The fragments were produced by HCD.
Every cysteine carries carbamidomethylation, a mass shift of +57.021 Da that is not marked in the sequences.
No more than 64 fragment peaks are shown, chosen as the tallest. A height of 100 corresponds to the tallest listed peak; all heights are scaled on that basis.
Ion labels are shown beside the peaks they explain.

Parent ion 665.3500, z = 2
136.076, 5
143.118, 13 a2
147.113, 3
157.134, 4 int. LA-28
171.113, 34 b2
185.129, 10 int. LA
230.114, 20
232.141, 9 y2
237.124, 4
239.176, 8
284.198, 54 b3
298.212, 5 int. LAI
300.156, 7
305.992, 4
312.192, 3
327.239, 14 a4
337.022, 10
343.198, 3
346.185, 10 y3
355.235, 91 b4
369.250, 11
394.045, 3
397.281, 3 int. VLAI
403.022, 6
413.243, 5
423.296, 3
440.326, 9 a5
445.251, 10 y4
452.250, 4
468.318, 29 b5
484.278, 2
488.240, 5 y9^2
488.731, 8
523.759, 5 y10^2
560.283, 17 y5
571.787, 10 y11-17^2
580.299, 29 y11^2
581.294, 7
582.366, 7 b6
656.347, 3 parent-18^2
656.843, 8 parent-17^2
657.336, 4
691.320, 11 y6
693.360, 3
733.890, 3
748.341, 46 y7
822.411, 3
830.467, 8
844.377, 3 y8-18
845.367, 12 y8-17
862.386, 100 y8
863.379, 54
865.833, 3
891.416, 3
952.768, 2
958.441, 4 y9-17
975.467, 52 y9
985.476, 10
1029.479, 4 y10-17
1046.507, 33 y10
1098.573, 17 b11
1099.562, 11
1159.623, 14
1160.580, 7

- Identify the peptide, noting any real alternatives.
  - AVLAINGMDVNGR - high

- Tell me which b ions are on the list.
  b2, b3, b4, b5, b6 and b11.

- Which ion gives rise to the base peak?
  m/z 862.386: y8, the last 8 residues (NGMDVNGR), charge 1+.

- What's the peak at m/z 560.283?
  m/z 560.283 represents y5, namely the last 5 residues (DVNGR), charge 1+.

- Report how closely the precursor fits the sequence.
  m/z calculated: 665.3508. Resulting error: -1.2 ppm.